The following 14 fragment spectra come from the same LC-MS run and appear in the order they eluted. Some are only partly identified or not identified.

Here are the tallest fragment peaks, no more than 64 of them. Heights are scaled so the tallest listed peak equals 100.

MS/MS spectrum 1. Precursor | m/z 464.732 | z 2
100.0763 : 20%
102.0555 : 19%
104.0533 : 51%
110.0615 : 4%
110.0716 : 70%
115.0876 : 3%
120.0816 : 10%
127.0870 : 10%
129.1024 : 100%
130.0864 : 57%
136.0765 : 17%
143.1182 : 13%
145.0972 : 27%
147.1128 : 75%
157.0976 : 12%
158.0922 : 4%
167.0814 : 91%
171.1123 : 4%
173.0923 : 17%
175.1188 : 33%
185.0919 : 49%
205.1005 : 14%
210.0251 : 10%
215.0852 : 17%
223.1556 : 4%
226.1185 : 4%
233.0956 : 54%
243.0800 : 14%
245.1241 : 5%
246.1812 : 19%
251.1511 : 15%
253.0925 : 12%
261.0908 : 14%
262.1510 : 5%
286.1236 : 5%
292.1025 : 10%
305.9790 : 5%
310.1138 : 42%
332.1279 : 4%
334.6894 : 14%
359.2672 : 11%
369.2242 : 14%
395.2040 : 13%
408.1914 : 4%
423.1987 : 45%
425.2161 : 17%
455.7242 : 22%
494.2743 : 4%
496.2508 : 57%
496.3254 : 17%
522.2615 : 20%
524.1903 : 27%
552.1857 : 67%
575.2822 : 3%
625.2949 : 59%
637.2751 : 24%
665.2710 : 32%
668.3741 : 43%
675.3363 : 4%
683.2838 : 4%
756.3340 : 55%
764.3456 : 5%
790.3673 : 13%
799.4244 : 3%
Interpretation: EMGDHLVK
Confidence: 99%
Calculated monoisotopic mass: 927.4484 Da | Share of listed intensity explained: 51% | Residues whose order the peaks leave open: G3-D4
Ions assigned: 102.0555 [a_1], 104.0533 [imm(M)], 110.0716 [imm(H)], 129.1024 [y_1-H2O], 130.0864 [y_1-NH3], 147.1128 [y_1], 233.0956 [a_2], 243.0800 [b_2-H2O], 246.1812 [y_2], 261.0908 [b_2], 310.1138 [internal-GDH], 334.6894 [y_6 2+], 359.2672 [y_3], 423.1987 [internal-GDHL], 455.7242 [parent-H2O 2+], 496.3254 [y_4], 552.1857 [b_5-H2O], 665.2710 [b_6-H2O], 668.3741 [y_6], 683.2838 [b_6], 764.3456 [b_7-H2O], 799.4244 [y_7]
Likely co-fragmented peptide: ATMEAYSR, charge 2, m/z 464.71; its peaks: 173.0923 [b_2], 175.1188 [y_1], 262.1510 [y_2], 425.2161 [y_3], 496.2508 [y_4], 625.2949 [y_5], 756.3340 [y_6]

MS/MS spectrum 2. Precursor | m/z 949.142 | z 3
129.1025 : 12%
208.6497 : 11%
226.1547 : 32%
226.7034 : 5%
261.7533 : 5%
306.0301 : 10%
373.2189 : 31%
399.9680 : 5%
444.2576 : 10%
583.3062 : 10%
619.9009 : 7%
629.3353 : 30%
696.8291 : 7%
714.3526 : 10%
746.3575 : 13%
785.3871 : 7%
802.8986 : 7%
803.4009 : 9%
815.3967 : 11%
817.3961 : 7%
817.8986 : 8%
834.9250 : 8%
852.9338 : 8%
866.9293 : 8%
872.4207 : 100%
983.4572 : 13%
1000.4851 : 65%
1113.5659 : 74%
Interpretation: AGIPKEEVKEAYM(+15.99)GNVLQGGEGQAPTR
Confidence: 90%
Calculated monoisotopic mass: 2844.4076 Da | Share of listed intensity explained: 76% | Residues whose order the peaks leave open: A1-N15, G20-E21, G22-Q23, P25-R27
Ions assigned: 226.1547 [internal-PK], 373.2189 [y_3], 444.2576 [y_4], 583.3062 [internal-PKEEV], 629.3353 [y_6], 815.3967 [y_8], 817.3961 [b_15 2+], 817.8986 [b_15 2+ iso1], 866.9293 [b_16 2+], 872.4207 [y_9], 983.4572 [y_10-NH3], 1000.4851 [y_10], 1113.5659 [y_11]

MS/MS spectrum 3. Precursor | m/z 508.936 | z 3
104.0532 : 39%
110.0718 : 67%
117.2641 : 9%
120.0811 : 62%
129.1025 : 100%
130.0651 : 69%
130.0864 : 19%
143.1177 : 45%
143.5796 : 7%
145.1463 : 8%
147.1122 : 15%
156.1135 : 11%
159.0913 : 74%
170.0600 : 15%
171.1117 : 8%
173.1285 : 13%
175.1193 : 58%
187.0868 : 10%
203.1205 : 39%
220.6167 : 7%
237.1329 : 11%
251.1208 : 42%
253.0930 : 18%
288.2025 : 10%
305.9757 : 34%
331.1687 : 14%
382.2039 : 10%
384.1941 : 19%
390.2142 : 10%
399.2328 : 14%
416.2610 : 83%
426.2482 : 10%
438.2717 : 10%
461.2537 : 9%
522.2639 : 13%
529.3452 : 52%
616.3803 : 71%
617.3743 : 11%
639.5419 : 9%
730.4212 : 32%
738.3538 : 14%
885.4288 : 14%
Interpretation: GLVHDSWNSLQLR
Confidence: 99%
Calculated monoisotopic mass: 1523.7845 Da | Share of listed intensity explained: 47% | Residues whose order the peaks leave open: G1-L2, V3-D5, S6-W7
Ions assigned: 110.0718 [imm(H)], 143.1177 [a_2], 159.0913 [imm(W)], 171.1117 [b_2], 175.1193 [y_1], 237.1329 [internal-VH], 253.0930 [internal-HD], 288.2025 [y_2], 399.2328 [y_3-NH3], 416.2610 [y_3], 522.2639 [b_5], 529.3452 [y_4], 616.3803 [y_5], 730.4212 [y_6]

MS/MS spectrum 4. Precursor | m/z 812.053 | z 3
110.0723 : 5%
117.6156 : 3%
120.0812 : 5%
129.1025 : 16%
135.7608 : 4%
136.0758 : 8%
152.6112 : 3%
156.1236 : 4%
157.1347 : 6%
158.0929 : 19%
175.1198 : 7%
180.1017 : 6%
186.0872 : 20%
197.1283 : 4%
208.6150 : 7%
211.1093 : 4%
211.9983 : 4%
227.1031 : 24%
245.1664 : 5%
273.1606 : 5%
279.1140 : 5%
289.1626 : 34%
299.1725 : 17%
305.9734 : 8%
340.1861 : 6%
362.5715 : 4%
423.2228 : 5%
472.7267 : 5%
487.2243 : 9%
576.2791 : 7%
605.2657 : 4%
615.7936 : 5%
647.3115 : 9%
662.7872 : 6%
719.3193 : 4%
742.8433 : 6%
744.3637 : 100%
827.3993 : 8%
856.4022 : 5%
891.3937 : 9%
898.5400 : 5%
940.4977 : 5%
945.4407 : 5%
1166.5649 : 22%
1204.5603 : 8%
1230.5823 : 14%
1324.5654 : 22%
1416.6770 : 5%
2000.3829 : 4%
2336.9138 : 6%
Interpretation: VC(+57.02)KDMNLTLEPEIM(+15.99)PAATDNR
Confidence: 90%
Calculated monoisotopic mass: 2433.1338 Da | Share of listed intensity explained: 52% | Residues whose order the peaks leave open: V1-E10, P11-I13, A17-D19
Ions assigned: 158.0929 [y_1-NH3], 175.1198 [y_1], 227.1031 [internal-EP], 289.1626 [y_2], 340.1861 [internal-LEP], 472.7267 [b_8-H2O 2+], 487.2243 [y_4-H2O], 576.2791 [y_5], 615.7936 [y_11 2+], 647.3115 [y_6], 744.3637 [y_7], 827.3993 [y_8-CH4SO], 891.3937 [y_8], 1204.5603 [b_10], 1230.5823 [y_11]

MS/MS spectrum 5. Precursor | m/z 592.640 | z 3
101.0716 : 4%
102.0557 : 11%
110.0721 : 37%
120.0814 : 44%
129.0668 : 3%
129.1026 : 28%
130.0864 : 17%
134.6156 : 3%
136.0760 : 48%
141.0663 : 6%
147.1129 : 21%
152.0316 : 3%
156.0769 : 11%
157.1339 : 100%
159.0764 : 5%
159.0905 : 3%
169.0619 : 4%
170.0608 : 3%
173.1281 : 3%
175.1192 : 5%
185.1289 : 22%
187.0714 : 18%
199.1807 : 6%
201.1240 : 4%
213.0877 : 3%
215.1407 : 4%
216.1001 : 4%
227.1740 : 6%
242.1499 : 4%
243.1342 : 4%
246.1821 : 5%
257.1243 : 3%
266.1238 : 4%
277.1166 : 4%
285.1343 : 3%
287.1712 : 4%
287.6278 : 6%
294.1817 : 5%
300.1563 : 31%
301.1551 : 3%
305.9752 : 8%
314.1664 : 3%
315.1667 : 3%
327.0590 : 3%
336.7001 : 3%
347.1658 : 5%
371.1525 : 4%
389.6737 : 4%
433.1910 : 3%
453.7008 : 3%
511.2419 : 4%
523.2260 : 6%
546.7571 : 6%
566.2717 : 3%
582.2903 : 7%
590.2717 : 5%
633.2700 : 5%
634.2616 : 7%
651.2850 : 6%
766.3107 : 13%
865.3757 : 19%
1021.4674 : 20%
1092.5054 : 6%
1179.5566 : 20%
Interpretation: AIGELLSAGVVDQHETH
Confidence: 90%
Calculated monoisotopic mass: 1774.8850 Da | Share of listed intensity explained: 59% | Residues whose order the peaks leave open: A1-I2, E4-L6, G9-V10, H14-E15
Ions assigned: 101.0716 [imm(Q)], 102.0557 [imm(E)], 110.0721 [imm(H)], 129.0668 [y_2 2+], 141.0663 [internal-SA-H2O], 156.0769 [y_1], 157.1339 [a_2], 159.0764 [internal-SA], 169.0619 [internal-GE-H2O], 173.1281 [internal-LS-CO], 185.1289 [b_2], 187.0714 [internal-GE], 199.1807 [internal-LL-CO], 201.1240 [internal-LS], 215.1407 [internal-EL-CO], 216.1001 [internal-SAG], 227.1740 [internal-LL], 242.1499 [b_3], 243.1342 [internal-EL], 257.1243 [y_2], 266.1238 [internal-QH], 300.1563 [internal-IGE], 315.1667 [internal-SAGV], 433.1910 [y_7 2+], 511.2419 [y_9 2+], 523.2260 [y_4], 546.7571 [y_10 2+], 590.2717 [y_11 2+], 633.2700 [y_5-H2O], 634.2616 [y_5-NH3], 651.2850 [y_5], 766.3107 [y_6], 865.3757 [y_7], 1021.4674 [y_9], 1092.5054 [y_10]

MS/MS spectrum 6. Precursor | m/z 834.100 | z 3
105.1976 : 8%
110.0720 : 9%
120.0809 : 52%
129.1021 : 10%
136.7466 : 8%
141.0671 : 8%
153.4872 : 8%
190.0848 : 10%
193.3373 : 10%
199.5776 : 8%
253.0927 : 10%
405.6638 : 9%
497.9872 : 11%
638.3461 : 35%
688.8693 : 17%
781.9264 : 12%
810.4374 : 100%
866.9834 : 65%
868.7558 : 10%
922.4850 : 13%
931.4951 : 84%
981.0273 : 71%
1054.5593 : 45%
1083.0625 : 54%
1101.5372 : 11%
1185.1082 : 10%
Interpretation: MGFGFVEIGSVTPKPQEGNPRPR
Confidence: 90%
Calculated monoisotopic mass: 2499.2693 Da | Share of listed intensity explained: 81% | Residues whose order the peaks leave open: G2-F3, S10-V11, P13-R23
Ions assigned: 120.0809 [imm(F)], 638.3461 [y_11 2+], 688.8693 [y_12 2+], 781.9264 [y_14 2+], 810.4374 [y_15 2+], 866.9834 [y_16 2+], 922.4850 [y_17-H2O 2+], 931.4951 [y_17 2+], 981.0273 [y_18 2+], 1054.5593 [y_19 2+], 1083.0625 [y_20 2+], 1185.1082 [y_22 2+]

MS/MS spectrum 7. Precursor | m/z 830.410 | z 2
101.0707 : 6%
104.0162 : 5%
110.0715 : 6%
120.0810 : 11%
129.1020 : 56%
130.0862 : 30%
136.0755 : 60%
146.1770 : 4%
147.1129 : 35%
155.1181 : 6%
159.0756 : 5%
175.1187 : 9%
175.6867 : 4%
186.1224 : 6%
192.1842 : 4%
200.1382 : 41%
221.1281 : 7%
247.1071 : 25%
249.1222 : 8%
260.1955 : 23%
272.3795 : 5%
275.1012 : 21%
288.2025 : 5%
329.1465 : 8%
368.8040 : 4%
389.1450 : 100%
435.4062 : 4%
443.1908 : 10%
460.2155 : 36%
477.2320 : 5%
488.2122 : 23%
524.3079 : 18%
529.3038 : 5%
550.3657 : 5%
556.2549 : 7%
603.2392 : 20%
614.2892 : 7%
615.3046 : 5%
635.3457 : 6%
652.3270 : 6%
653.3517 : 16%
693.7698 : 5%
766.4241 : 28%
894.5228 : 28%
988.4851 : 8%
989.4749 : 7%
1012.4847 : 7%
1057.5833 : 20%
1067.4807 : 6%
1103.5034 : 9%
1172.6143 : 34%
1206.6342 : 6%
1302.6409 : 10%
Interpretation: (-17.03)-QYNVDYKLETYLK
Confidence: 90%
Calculated monoisotopic mass: 1658.8192 Da | Share of listed intensity explained: 72% | Residues whose order the peaks leave open: Q1-Y2, T10-Y11
Ions assigned: 101.0707 [imm(Q)], 129.1020 [y_1-H2O], 130.0862 [y_1-NH3], 136.0755 [imm(Y)], 147.1129 [y_1], 247.1071 [a_2], 260.1955 [y_2], 275.1012 [b_2], 329.1465 [internal-NVD], 389.1450 [b_3], 460.2155 [a_4], 488.2122 [b_4], 524.3079 [y_4], 529.3038 [y_8 2+], 603.2392 [b_5], 635.3457 [y_5-H2O], 653.3517 [y_5], 766.4241 [y_6], 894.5228 [y_7], 989.4749 [b_8-H2O], 1057.5833 [y_8], 1172.6143 [y_9]

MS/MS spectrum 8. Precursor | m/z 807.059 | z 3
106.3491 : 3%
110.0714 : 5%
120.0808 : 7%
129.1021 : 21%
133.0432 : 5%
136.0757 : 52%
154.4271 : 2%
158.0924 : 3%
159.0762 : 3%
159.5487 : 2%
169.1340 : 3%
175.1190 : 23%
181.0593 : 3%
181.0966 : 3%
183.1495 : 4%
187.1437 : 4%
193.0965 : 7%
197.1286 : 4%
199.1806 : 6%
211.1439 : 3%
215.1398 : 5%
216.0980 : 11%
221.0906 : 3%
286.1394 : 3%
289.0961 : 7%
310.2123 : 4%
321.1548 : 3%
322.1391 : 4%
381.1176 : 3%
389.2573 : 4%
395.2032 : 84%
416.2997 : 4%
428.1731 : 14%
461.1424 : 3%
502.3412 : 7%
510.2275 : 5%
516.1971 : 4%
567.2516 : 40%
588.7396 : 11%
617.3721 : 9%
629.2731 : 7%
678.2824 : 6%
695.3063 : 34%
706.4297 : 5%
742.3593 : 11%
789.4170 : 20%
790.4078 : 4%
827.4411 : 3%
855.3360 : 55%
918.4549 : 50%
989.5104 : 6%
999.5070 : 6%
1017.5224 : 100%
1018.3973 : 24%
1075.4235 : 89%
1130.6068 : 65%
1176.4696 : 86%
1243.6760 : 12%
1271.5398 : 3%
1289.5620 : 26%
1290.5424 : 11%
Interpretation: KFLLDGDEVIITGYC(+57.02)QGDGYR
Confidence: 99%
Calculated monoisotopic mass: 2418.1526 Da | Share of listed intensity explained: 88% | Residues whose order the peaks leave open: K1-L3, G6-D7, G19-Y20
Ions assigned: 120.0808 [imm(F)], 133.0432 [imm(C(cam))], 136.0757 [imm(Y)], 158.0924 [y_1-NH3], 159.0762 [internal-TG], 175.1190 [y_1], 187.1437 [internal-IT-CO], 193.0965 [internal-GY-CO], 197.1286 [internal-IT-H2O], 215.1398 [internal-IT], 221.0906 [internal-GY], 286.1394 [internal-LDG], 289.0961 [internal-C(+57.02)Q], 321.1548 [y_2-NH3], 322.1391 [internal-TGY], 389.2573 [b_3], 395.2032 [y_3], 428.1731 [y_7 2+], 461.1424 [internal-C(+57.02)QGD], 502.3412 [b_4], 510.2275 [y_4], 567.2516 [y_5], 588.7396 [y_10 2+], 617.3721 [b_5], 678.2824 [y_6-NH3], 695.3063 [y_6], 742.3593 [y_13-H2O 2+], 789.4170 [b_7], 855.3360 [y_7], 918.4549 [b_8], 999.5070 [b_9-H2O], 1017.5224 [b_9], 1018.3973 [y_8], 1075.4235 [y_9], 1130.6068 [b_10], 1176.4696 [y_10], 1243.6760 [b_11], 1271.5398 [y_11-H2O], 1289.5620 [y_11]

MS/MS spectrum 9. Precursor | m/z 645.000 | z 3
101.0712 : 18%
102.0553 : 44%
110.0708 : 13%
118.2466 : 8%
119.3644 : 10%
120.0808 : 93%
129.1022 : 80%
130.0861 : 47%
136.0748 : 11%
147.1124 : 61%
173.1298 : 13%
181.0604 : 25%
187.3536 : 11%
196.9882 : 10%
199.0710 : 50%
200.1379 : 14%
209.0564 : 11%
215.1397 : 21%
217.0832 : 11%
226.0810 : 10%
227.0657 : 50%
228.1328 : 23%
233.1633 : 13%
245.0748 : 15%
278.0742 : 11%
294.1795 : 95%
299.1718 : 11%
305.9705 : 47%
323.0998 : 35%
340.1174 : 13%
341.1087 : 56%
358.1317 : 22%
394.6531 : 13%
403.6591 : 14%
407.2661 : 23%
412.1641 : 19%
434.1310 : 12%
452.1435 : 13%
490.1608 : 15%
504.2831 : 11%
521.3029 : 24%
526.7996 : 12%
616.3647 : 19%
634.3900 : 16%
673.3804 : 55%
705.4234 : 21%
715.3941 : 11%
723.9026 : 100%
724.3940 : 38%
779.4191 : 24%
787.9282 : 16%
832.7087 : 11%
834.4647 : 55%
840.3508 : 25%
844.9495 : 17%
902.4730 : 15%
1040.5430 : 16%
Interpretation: EDNQTNRLQEALNLFK
Confidence: 99%
Calculated monoisotopic mass: 1931.9701 Da | Share of listed intensity explained: 69% | Residues whose order the peaks leave open: R7-Q9
Ions assigned: 101.0712 [imm(Q)], 102.0553 [a_1], 120.0808 [imm(F)], 129.1022 [y_1-H2O], 130.0861 [y_1-NH3], 147.1124 [y_1], 200.1379 [internal-LN-CO], 217.0832 [a_2], 227.0657 [b_2-H2O], 228.1328 [internal-LN], 245.0748 [b_2], 294.1795 [y_2], 299.1718 [internal-ALN], 341.1087 [b_3-H2O], 358.1317 [internal-DNQ], 407.2661 [y_3], 504.2831 [y_4-NH3], 521.3029 [y_4], 616.3647 [y_10 2+], 634.3900 [y_5], 673.3804 [y_11 2+], 705.4234 [y_6], 715.3941 [y_12-NH3 2+], 723.9026 [y_12 2+], 779.4191 [y_13-NH3 2+], 787.9282 [y_13 2+], 834.4647 [y_7], 840.3508 [b_7-H2O], 844.9495 [y_14 2+], 902.4730 [y_15 2+]

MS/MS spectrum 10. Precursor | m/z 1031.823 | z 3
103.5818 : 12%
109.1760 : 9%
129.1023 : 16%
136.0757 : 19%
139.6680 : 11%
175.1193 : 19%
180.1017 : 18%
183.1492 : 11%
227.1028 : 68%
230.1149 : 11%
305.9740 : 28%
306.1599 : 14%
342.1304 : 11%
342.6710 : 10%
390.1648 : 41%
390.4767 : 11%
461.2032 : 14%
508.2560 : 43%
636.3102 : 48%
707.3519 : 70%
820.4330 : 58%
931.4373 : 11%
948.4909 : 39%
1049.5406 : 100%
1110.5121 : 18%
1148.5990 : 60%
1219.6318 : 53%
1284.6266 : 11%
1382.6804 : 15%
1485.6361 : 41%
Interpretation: IM(+15.99)DPYKASYGVEDPEYAVTQLAQTTMR
Confidence: 90%
Calculated monoisotopic mass: 3092.4471 Da | Share of listed intensity explained: 81% | Residues whose order the peaks leave open: I1-D13, P14-Y16
Ions assigned: 136.0757 [imm(Y)], 175.1193 [y_1], 227.1028 [internal-PE], 230.1149 [internal-TQ], 306.1599 [y_2], 342.1304 [internal-EDP], 390.1648 [internal-PEY], 461.2032 [internal-PEYA], 508.2560 [y_4], 636.3102 [y_5], 707.3519 [y_6], 820.4330 [y_7], 948.4909 [y_8], 1049.5406 [y_9], 1148.5990 [y_10], 1219.6318 [y_11], 1284.6266 [b_23-H2O 2+], 1485.6361 [b_13]

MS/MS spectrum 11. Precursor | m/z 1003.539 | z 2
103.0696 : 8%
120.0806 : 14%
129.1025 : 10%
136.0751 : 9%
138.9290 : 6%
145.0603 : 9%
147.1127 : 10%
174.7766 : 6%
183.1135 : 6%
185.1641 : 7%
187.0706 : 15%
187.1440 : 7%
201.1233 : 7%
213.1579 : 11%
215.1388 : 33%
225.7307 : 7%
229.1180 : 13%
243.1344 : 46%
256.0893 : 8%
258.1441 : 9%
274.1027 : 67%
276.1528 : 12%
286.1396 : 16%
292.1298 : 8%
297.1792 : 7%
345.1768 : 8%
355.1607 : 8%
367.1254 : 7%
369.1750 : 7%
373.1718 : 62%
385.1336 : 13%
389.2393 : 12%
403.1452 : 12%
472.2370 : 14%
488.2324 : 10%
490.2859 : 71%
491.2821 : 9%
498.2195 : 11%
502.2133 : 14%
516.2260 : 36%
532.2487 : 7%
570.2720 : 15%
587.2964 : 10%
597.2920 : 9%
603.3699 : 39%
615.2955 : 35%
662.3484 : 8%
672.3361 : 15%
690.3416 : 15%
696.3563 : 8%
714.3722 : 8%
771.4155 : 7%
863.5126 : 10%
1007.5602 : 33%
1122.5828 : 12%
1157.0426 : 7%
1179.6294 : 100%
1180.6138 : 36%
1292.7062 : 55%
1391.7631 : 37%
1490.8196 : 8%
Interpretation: LESGEVVIGDGSFLITLEK
Confidence: 99%
Calculated monoisotopic mass: 2005.0619 Da | Share of listed intensity explained: 77% | Residues whose order the peaks leave open: L1-E2, S3-E5, G11-S12, F13-L14
Ions assigned: 120.0806 [imm(F)], 129.1025 [y_1-H2O], 145.0603 [internal-SG], 147.1127 [y_1], 185.1641 [internal-VI-CO], 187.0706 [internal-GE], 201.1233 [internal-EV-CO], 213.1579 [internal-VI], 215.1388 [a_2], 229.1180 [internal-EV], 243.1344 [b_2], 258.1441 [y_2-H2O], 274.1027 [internal-ESG], 276.1528 [y_2], 286.1396 [internal-GEV], 292.1298 [internal-GSF], 369.1750 [b_4-H2O], 373.1718 [internal-SGEV], 389.2393 [y_3], 403.1452 [internal-ESGE], 488.2324 [a_5], 490.2859 [y_4], 498.2195 [b_5-H2O], 516.2260 [b_5], 597.2920 [b_6-H2O], 603.3699 [y_5], 615.2955 [b_6], 696.3563 [b_7-H2O], 714.3722 [b_7], 863.5126 [y_7], 1007.5602 [y_9], 1122.5828 [y_10], 1179.6294 [y_11], 1292.7062 [y_12], 1391.7631 [y_13], 1490.8196 [y_14]

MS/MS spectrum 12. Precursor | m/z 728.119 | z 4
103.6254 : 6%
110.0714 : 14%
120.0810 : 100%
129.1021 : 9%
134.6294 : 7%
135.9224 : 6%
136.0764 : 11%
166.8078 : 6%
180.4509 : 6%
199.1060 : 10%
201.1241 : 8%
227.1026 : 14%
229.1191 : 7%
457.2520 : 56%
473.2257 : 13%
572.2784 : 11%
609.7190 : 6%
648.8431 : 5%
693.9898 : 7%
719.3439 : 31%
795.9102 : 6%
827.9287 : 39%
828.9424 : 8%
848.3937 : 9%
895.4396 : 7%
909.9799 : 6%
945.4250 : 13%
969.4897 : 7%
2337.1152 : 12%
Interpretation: DLLEDKILYSHLVDYFPEFDGPQR
Confidence: 90%
Calculated monoisotopic mass: 2908.4283 Da | Share of listed intensity explained: 76% | Residues whose order the peaks leave open: D1-L2, L3-D14, Y15-F16, G21-R24
Ions assigned: 110.0714 [imm(H)], 120.0810 [imm(F)], 136.0764 [imm(Y)], 199.1060 [internal-PE-CO], 201.1241 [a_2], 227.1026 [internal-PE], 229.1191 [b_2], 457.2520 [y_4], 473.2257 [y_8 2+], 572.2784 [y_5], 719.3439 [y_6], 827.9287 [b_14 2+], 848.3937 [y_7], 945.4250 [y_8]

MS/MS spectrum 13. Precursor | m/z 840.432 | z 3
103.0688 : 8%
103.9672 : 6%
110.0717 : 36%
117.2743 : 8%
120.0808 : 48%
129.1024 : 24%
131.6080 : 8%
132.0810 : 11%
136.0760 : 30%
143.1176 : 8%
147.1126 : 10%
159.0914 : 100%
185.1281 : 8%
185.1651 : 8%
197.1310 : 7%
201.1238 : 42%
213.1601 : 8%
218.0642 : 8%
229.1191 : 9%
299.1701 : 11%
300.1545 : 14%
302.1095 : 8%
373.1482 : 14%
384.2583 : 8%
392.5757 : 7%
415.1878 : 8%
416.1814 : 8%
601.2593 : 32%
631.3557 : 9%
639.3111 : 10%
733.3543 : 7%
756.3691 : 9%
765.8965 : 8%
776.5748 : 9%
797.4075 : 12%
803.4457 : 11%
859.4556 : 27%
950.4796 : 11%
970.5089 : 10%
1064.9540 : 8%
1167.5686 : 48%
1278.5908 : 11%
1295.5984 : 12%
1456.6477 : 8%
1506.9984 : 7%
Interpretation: DLWDAIVIGAGIQGC(+57.02)FTAYHLAK
Confidence: 90%
Calculated monoisotopic mass: 2518.2679 Da | Share of listed intensity explained: 72% | Residues whose order the peaks leave open: D1-L2, W3-A5, I6-I8, G9-A10, G11-I12, G14-F16, T17-A18, Y19-A22
Ions assigned: 110.0717 [imm(H)], 120.0808 [imm(F)], 129.1024 [y_1-H2O], 136.0760 [imm(Y)], 147.1126 [y_1], 159.0914 [imm(W)], 185.1281 [internal-AI], 185.1651 [internal-IV-CO], 201.1238 [a_2], 213.1601 [internal-IV], 229.1191 [b_2], 299.1701 [internal-GIQ], 300.1545 [internal-DAI], 373.1482 [internal-WDA], 601.2593 [b_5], 631.3557 [y_5], 639.3111 [y_11-H2O 2+], 733.3543 [y_13 2+], 797.4075 [y_15 2+], 803.4457 [y_7], 1167.5686 [y_10], 1278.5908 [y_11-NH3], 1295.5984 [y_11]

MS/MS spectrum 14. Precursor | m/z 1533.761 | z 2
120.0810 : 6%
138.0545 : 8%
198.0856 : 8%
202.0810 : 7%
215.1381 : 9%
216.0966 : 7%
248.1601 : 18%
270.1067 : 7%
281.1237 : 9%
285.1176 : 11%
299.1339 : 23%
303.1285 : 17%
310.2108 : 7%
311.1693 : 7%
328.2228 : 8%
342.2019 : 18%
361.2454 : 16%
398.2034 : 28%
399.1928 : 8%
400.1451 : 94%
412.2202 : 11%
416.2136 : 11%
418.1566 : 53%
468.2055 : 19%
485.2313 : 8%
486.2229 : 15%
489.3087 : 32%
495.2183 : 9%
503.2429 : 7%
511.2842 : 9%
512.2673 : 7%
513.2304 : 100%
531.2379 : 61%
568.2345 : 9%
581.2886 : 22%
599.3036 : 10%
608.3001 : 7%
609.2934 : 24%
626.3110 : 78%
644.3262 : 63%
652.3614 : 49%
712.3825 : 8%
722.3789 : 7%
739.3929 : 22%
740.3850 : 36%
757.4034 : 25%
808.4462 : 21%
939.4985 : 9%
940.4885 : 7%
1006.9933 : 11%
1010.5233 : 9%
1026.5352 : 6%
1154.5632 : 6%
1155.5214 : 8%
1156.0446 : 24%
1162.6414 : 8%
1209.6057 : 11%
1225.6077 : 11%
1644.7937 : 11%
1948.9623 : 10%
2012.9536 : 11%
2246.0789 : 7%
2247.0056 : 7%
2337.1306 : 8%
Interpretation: DSNTILLPSNPGDVTSM(+15.99)VAQAMGVYGALTK
Confidence: 75%
Close rivals: DSNTILLPSNPGDVTSMVAQAM(+15.99)GVYGALTK, probability 15%
Ions assigned (best match): 198.0856 [internal-NT-H2O], 202.0810 [internal-SN], 215.1381 [internal-TI], 216.0966 [internal-NT], 248.1601 [y_2], 270.1067 [internal-PGD], 281.1237 [internal-PSN-H2O], 285.1176 [internal-SNT-H2O], 299.1339 [internal-PSN], 303.1285 [internal-SNT], 310.2108 [internal-TIL-H2O], 328.2228 [internal-TIL], 361.2454 [y_3], 400.1451 [b_4-H2O], 412.2202 [internal-LPSN], 416.2136 [internal-SNTI], 418.1566 [b_4], 489.3087 [y_5], 503.2429 [a_5], 513.2304 [b_5-H2O], 531.2379 [b_5], 568.2345 [internal-PSNPGD], 626.3110 [b_6-H2O], 644.3262 [b_6], 652.3614 [y_6], 739.3929 [b_7-H2O], 740.3850 [b_7-NH3], 757.4034 [b_7], 808.4462 [y_8], 939.4985 [y_9], 1010.5233 [y_10], 1209.6057 [b_12]

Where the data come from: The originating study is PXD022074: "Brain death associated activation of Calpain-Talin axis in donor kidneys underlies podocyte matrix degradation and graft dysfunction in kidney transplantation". The sample analysed here came from Homo sapiens. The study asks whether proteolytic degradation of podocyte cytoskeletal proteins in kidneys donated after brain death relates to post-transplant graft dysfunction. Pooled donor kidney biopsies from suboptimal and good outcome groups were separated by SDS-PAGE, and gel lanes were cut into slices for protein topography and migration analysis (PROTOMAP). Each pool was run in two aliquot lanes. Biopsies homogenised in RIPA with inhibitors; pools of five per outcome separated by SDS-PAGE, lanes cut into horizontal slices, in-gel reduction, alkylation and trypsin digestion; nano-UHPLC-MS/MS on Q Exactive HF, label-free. Recorded for this sample: run type: fraction series; material: kidney cortex biopsy, pooled; fraction: gel slice 15. Digestion enzyme: trypsin. These spectra were measured on Q Exactive HF.